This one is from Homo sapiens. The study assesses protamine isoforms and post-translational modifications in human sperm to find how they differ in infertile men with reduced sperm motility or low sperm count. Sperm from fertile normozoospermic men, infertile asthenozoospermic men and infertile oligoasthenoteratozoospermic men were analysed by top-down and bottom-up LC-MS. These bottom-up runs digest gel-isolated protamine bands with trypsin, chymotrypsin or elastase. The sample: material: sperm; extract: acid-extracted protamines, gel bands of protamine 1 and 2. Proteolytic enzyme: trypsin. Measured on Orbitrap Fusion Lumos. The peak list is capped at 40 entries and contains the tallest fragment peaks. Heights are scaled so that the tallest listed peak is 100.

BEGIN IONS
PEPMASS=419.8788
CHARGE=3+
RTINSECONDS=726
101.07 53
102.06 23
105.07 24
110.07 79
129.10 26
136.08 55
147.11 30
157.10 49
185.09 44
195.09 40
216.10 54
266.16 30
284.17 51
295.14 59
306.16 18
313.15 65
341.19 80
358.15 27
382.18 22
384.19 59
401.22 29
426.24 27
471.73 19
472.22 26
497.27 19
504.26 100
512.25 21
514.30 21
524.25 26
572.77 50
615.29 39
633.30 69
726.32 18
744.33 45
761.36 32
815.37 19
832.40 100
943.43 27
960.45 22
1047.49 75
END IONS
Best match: IPSQAQEYGHK, confident, 99%
Molecular formula: C55H84N16O18 | Precursor mass error: -0.3 ppm | Share of listed intensity explained: 93% | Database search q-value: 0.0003 | From protein: Semenogelin-2 (SEMG2, Q02383) | Position in protein: 392-402 | Neutral mass: 1256.615 Da | Order taken from the database: none
Annotation:
  101.07 imm Q
  102.06 imm E
  110.07 imm H
  129.10 y1-H2O
  136.08 imm Y
  147.11 y1
  157.10 internal PS-CO
  185.09 internal PS
  195.09 internal GH
  216.10 internal SQ
  266.16 y2-H2O
  284.17 y2
  295.14 internal PSQ-H2O
  313.15 internal PSQ
  341.19 y3
  358.15 internal YGH
  382.18 y10^3
  384.19 internal PSQA
  426.24 b4
  471.73 y8-H2O^2
  472.22 y8-NH3^2
  497.27 b5
  504.26 y4
  512.25 internal PSQAQ
  524.25 y9^2
  572.77 y10^2
  615.29 y5-H2O
  633.30 y5
  744.33 y6-NH3
  761.36 y6
  815.37 y7-NH3
  832.40 y7
  943.43 y8-NH3
  960.45 y8
  1047.49 y9